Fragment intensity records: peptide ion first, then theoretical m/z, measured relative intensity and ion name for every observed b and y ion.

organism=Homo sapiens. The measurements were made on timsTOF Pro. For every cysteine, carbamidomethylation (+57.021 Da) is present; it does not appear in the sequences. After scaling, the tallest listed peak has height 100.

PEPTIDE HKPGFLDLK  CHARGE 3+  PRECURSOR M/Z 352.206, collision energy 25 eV
266.161:55 [b2] | 375.224:70 [y3] | 398.211:100 [b7++] | 420.235:85 [b4] | 488.308:66 [y4] | 567.304:52 [b5] |
795.415:31 [b7]

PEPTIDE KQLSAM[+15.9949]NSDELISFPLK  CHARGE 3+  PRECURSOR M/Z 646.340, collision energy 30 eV
257.161:30 [b2] | 352.721:49 [y6++] | 357.250:85 [y3] | 370.245:30 [b3] | 409.263:51 [y7++] | 438.716:40 [b8++] |
496.229:42 [b9++] | 504.318:16 [y4] | 528.314:48 [b5] | 560.751:41 [b10++] | 591.350:85 [y5] | 617.293:31 [b11++] |
675.349:46 [b6] | 704.434:64 [y6] | 705.353:41 [y12++] | 717.351:50 [b13++] | 740.871:44 [y13++] | 789.392:62 [b7] |
817.518:100 [y7] | 876.424:36 [b8] | 946.561:25 [y8] | 991.451:23 [b9] | 1061.588:8 [y9] | 1120.494:39 [b10] |
1233.578:80 [b11]

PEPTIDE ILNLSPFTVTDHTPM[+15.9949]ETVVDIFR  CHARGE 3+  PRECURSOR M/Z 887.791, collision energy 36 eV
227.175:70 [b2] | 341.218:88 [b3] | 454.302:21 [b4] | 541.334:42 [b5] | 611.810:58 [y10++] | 649.367:10 [y5] |
730.864:91 [y12++] | 849.483:26 [y7] | 888.435:100 [y15++] | 938.959:44 [y16++] | 1012.493:49 [y17++] | 1061.020:86 [y18++] |
1104.536:42 [y19++] | 1161.078:51 [y20++] | 1218.099:39 [y21++] | 1222.614:40 [y10]

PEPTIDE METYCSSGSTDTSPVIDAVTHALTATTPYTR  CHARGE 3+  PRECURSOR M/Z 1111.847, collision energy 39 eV
261.090:68 [b2] | 362.138:100 [b3] | 525.201:54 [b4] | 536.283:67 [y4] | 637.330:20 [y5] | 685.232:48 [b5] |
716.383:49 [y13++] | 738.378:40 [y6] | 751.902:63 [y14++] | 772.264:24 [b6] | 809.415:41 [y7] | 859.296:36 [b7] |
910.463:48 [y8] | 916.318:23 [b8] | 964.018:22 [y18++] | 1003.350:77 [b9] | 1007.534:43 [y19++] | 1023.547:19 [y9] |
1058.058:18 [y20++] | 1094.584:32 [y10] | 1104.397:41 [b10] | 1115.571:10 [y21++] | 1166.095:58 [y22++] | 1209.611:38 [y23++] |
1212.538:9 [b23++] | 1219.424:21 [b11] | 1238.122:30 [y24++] | 1281.638:48 [y25++] | 1320.472:18 [b12] | 1325.154:49 [y26++] |
1405.169:19 [y27++] | 1407.504:38 [b13] | 1537.225:67 [y29++] | 1601.746:66 [y30++]

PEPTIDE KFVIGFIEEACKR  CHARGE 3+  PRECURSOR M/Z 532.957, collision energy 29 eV
276.171:7 [b2] | 303.214:9 [y2] | 375.239:16 [b3] | 396.687:38 [y6++] | 453.229:17 [y7++] | 463.245:41 [y3] |
488.323:18 [b4] | 532.295:25 [b9++] | 534.282:35 [y4] | 545.345:28 [b5] | 555.274:40 [y9++] | 611.816:44 [y10++] |
661.350:27 [y11++] | 663.324:88 [y5] | 692.413:43 [b6] | 734.884:27 [y12++] | 792.367:100 [y6] | 805.497:13 [b7] |
905.451:34 [y7] | 934.540:12 [b8] | 1052.519:3 [y8] | 1109.541:6 [y9]